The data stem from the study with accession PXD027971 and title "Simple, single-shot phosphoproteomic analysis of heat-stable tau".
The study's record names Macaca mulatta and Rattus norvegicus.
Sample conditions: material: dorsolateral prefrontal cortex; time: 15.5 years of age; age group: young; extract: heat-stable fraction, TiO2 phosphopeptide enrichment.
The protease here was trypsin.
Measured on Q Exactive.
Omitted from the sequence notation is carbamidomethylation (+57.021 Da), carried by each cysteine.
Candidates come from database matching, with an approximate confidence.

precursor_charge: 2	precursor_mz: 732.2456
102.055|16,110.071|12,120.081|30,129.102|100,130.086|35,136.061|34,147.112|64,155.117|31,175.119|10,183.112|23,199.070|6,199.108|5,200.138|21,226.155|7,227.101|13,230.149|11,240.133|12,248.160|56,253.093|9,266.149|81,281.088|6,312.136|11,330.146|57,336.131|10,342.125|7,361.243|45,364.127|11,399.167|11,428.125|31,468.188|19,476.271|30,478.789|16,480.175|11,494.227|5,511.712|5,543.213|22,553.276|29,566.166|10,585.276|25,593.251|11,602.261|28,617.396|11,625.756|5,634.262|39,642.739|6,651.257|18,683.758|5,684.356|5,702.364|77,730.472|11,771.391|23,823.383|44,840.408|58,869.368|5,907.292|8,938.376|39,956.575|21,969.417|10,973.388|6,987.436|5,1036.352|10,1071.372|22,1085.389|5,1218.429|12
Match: S(ph)LM(ox)S(ph)S(ph)PEDLTK (high, 98%)
Modified residues: phosphorylation on S1, oxidation on M3, phosphorylation on S4 and phosphorylation on S5 | Monoisotopic mass: 1462.4741 Da | Precursor error: +1.7 ppm | Intensity explained: 47% | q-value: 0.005 | Measured neutral mass: 1462.477 Da | Residues whose order the peaks leave open: S1-L2, P6-E7
Ion assignments:
y1	147.112
y2	248.160
y3	361.243
y4	476.271
y6	702.364
y7	869.368
y8	1036.352
b2	281.088
b3	428.125
y1-H2O	129.102
y1-NH3	130.086
y2-H2O	230.149
y6-H2O	684.356
y7-H3PO4	771.391
y8-H3PO4	938.376
y9-H3PO4(2+)	543.213
b2-H3PO4	183.112
b3-H3PO4	330.146
b3-CH4SO	364.127
a2	253.093
imm E	102.055